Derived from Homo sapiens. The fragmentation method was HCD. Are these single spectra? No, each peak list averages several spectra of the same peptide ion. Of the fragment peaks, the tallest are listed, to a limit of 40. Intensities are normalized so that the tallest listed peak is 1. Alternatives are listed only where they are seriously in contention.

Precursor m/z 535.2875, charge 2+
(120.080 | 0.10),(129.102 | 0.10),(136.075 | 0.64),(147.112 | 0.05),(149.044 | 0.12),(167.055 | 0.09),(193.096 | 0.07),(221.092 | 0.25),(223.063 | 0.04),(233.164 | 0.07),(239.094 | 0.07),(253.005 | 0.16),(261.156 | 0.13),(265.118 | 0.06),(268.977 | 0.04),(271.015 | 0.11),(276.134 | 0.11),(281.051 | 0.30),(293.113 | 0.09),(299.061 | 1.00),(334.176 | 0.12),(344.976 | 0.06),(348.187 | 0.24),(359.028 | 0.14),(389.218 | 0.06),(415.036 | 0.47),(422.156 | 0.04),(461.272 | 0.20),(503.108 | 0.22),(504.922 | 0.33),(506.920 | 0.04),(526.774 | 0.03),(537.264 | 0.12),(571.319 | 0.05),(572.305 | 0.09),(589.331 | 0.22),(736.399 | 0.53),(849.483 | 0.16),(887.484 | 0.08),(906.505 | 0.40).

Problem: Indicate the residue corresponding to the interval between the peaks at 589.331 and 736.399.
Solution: The distance between the peaks is 147.068, which fits the residue mass of phenylalanine (F), 147.068.

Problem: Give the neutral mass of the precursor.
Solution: 1068.560 Da, obtained as 2 × (m/z − 1.00728).

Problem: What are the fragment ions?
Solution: 147.112 y(1) +K; 261.156 y(2) +N; 348.187 y(3) +S; 461.272 y(4) +I; 589.331 y(5) +Q; 736.399 y(6) +F; 849.483 y(7) +L; 906.505 y(8) +G; 221.092 b(2) +YG; 334.176 b(3) +L; 129.102 y(1)-H2O; 571.319 y(5)-H2O; 572.305 y(5)-NH3; 193.096 a(2); 526.774 prec-NH3 2+; 276.134 int(FQ); 389.218 int(LFQ); 120.080 Imm-F; 136.075 Imm-Y

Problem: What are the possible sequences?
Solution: YGLFQISNK (confidence 0.99)